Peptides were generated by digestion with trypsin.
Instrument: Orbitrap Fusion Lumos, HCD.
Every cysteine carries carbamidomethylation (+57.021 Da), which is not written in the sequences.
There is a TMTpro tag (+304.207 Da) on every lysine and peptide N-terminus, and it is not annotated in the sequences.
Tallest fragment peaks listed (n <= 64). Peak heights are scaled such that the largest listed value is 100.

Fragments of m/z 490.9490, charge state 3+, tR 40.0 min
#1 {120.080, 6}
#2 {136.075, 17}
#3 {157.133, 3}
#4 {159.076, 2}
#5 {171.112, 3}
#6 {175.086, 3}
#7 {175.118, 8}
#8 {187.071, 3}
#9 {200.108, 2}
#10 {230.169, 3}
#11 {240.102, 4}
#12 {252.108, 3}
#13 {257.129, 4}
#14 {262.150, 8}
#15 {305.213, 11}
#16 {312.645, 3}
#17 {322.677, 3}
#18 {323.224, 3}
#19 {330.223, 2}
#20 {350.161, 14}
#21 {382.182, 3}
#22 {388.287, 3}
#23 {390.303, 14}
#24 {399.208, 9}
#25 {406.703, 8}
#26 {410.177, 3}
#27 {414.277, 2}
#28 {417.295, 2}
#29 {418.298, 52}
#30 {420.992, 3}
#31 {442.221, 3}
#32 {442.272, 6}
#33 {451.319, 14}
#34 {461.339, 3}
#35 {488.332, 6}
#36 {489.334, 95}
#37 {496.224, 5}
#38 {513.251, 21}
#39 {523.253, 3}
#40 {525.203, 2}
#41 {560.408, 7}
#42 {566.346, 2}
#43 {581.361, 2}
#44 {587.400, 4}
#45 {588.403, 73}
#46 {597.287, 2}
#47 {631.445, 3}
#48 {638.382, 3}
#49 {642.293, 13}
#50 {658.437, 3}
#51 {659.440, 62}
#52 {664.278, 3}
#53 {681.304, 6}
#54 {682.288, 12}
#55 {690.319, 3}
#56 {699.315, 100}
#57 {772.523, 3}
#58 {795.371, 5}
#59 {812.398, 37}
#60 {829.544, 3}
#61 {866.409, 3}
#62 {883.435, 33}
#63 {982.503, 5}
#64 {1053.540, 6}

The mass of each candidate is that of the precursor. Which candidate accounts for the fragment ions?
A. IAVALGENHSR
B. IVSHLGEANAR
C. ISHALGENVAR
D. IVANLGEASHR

The answer is IAVALGENHSR, option A. Matched ions (b and y): 21 for A, 3 for B, 4 for C and 8 for D.

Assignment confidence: high, 99%
Peak identities: int. GE-CO (159.076) | int. AV (171.112) | y1 (175.118) | int. GE (187.071) | y3^2 (200.108) | int. NH (252.108) | y4^2 (257.129) | y2 (262.150) | cleaved tag (305.213) | y5-H2O^2 (312.645) | y6^2 (350.161) | y3-NH3 (382.182) | a1 (390.303) | y3 (399.208) | y7^2 (406.703) | b1 (418.298) | y8^2 (442.221) | a2 (461.339) | b2 (489.334) | y4-NH3 (496.224) | y4 (513.251) | a3 (560.408) | b3 (588.403) | a4 (631.445) | y5 (642.293) | b4 (659.440) | y6-H2O (681.304) | y6-NH3 (682.288) | y6 (699.315) | b5 (772.523) | y7-NH3 (795.371) | y7 (812.398) | b6 (829.544) | y8-NH3 (866.409) | y8 (883.435) | y9 (982.503) | y10 (1053.540)